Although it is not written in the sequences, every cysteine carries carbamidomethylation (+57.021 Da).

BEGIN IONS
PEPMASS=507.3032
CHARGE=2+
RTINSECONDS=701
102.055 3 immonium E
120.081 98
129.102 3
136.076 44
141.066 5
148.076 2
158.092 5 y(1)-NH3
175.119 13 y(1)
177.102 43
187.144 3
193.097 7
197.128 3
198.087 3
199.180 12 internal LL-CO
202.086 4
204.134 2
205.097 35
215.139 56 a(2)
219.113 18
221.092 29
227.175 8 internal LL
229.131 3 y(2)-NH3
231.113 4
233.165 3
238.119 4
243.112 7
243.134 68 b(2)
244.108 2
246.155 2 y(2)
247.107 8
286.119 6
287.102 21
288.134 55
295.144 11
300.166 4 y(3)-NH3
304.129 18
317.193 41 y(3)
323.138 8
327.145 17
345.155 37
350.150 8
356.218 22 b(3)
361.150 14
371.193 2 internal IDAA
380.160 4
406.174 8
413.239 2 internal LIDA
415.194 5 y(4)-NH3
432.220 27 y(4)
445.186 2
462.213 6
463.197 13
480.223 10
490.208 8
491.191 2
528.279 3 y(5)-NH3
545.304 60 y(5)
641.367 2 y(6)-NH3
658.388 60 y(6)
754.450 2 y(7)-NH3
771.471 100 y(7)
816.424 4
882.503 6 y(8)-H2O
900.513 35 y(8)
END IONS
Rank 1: IELLIDAAR (99%)
Mods: none | Precursor mass error: +0.1 ppm | Explained intensity: 48% | Bonds covered: 8 of 8 | Measured neutral mass: 1012.592 Da | Residues whose order the peaks leave open: none

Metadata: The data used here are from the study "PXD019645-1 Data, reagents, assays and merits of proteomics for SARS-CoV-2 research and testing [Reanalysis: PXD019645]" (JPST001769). Protease: trypsin. Analysis was carried out on Orbitrap Fusion Lumos.